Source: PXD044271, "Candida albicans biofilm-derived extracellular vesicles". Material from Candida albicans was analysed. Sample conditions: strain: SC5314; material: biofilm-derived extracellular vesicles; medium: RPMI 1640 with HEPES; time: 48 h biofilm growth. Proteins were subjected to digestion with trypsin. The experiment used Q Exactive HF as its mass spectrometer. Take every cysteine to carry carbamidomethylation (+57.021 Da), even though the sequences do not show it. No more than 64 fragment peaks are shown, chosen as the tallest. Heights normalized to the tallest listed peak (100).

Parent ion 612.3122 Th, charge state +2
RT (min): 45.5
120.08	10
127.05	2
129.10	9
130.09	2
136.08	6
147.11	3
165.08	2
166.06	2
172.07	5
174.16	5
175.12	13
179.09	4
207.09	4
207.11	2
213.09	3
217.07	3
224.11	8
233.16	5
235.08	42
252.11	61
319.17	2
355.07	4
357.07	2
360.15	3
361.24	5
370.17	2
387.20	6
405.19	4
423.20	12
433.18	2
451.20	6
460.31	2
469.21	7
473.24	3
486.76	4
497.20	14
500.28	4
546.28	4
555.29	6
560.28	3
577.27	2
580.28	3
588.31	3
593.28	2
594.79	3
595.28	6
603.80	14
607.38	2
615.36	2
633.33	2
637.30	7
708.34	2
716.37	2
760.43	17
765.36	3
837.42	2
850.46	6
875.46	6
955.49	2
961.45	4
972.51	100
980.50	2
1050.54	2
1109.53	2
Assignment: NHPDFILPDR, high
Modified residues: none
Molecular formula: C55H82N16O16
Monoisotopic mass: 1222.6095 Da
Bond coverage: 7 of 9
From protein: Malate synthase (MLS1, Q5APD2)
Location: 297-306
Taxon: Candida albicans
Order not shown by the fragments: F5-I6, P8-D9
Marked peaks: y(1) (175.12) | y(3) (387.20) | y(4) (500.28) | y(6) (760.43) | y(7) (875.46) | y(8) (972.51) | y(8)^2+ (486.76) | y(9)^2+ (555.29) | b(2) (252.11) | b(7) (837.42) | y(3)-NH3 (370.17) | y(8)-NH3 (955.49) | y(9)-H2O^2+ (546.28) | b(2)-NH3 (235.08) | a(2) (224.11) | precursor-NH3^2+ (603.80) | int. PD (213.09) | int. PDF (360.15) | int. PDFI (473.24) | immonium F (120.08)